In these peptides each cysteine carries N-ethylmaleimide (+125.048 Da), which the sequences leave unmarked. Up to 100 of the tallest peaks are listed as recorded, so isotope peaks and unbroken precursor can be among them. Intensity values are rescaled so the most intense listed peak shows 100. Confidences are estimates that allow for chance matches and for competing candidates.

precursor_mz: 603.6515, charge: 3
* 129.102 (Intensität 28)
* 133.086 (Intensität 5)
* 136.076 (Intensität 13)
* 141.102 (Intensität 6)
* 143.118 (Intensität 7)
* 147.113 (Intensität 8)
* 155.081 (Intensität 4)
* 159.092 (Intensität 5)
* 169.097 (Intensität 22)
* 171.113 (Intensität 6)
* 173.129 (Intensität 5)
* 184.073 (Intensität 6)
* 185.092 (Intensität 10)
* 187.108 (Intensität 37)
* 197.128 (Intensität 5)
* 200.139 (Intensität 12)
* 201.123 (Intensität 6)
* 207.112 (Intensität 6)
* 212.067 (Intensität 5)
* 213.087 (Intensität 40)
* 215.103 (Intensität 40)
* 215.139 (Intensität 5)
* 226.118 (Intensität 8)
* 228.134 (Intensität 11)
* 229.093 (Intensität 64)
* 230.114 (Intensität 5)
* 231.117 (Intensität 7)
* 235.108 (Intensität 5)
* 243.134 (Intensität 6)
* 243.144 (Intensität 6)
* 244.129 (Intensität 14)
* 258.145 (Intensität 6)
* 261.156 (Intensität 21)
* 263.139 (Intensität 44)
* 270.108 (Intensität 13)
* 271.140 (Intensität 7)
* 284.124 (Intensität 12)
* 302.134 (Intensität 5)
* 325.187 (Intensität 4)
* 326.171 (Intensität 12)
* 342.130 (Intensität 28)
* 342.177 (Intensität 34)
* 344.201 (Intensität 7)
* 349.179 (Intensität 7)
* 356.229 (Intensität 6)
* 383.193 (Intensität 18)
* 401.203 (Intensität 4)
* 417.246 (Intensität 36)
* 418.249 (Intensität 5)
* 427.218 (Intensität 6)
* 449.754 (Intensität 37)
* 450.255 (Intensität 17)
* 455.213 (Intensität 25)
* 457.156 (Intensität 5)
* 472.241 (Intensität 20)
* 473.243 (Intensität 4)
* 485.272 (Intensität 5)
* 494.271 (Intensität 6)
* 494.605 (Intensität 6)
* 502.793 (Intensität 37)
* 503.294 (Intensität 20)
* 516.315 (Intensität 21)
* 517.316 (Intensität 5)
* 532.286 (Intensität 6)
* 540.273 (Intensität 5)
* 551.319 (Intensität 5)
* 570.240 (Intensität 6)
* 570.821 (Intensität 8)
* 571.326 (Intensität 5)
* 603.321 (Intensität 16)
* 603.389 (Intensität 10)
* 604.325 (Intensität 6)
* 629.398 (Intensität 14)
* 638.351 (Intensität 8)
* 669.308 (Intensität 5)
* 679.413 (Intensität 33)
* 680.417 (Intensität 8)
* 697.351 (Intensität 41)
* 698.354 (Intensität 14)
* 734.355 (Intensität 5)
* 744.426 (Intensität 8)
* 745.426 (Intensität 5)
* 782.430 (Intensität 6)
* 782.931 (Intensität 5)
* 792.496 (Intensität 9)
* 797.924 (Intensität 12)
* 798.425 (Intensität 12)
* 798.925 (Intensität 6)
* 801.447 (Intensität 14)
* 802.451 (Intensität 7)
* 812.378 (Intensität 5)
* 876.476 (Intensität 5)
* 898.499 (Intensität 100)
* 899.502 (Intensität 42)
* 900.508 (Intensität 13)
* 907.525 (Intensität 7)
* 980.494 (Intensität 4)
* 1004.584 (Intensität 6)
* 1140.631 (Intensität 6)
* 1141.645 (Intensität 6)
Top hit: VDPDELK[GG]PGDLVGVNK - 0.99
Molecular formula: C78H129N21O28 | Precursor error: +0.6 ppm | Matched intensity: 51% | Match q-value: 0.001 | Observed mass: 1807.933 Da | Peptide ends: one end was not made by the enzyme | Order taken from the database: V1-D2, P3-L6, G13-V14
Fragment annotation: 898.499 [y9], 899.502 [y9 isotope], 697.351 [int(PDELK[GG])], 215.103 [b2], 187.108 [a2], 449.754 [y9²⁺], 417.246 [y4], 129.102 [y1-H2O], 342.130 [int(PDE)], 455.213 [int(PDEL)], 516.315 [y5], 261.156 [y2], 383.193 [int(PGDL)], 450.255 [y9²⁺ isotope], 801.447 [y8], 629.398 [y6], 698.354 [int(PDELK[GG]) isotope], 244.129 [y2-NH3], 900.508 [y9 2nd isotope], 270.108 [int(PGD)], 797.924 [y14²⁺], 798.425 [y14²⁺ isotope], 744.426 [y7], 147.113 [y1], 570.821 [y10²⁺], 802.451 [y8 isotope], 271.140 [int(GVN)], 243.144 [y2-H2O], 1140.631 [y10], 532.286 [y14³⁺], 798.925 [y14²⁺ 2nd isotope], 571.326 [y10²⁺ isotope], 517.316 [y5 isotope], 418.249 [y4 isotope], 457.156 [int(DPDE)], 485.272 [int(ELK[GG])], 745.426 [y7 isotope], 669.308 [b6]

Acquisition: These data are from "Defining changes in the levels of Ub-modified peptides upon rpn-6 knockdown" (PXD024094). Organism: Caenorhabditis elegans. Study of how proteasome loss changes ubiquitinated peptides in young adult Caenorhabditis elegans. Day-5 adult worms were fed control vector RNAi or rpn-6 RNAi, and diGly-modified peptides were enriched and quantified label-free. Conditions of this sample: material: whole worms; genotype: wild type; time: day 5 of adulthood; extract: diGly (K-ε-GG) peptide enrichment; treatment: vector RNAi (control). The digest was prepared with trypsin. Tandem mass spectra were obtained on Q Exactive HF by means of HCD fragmentation.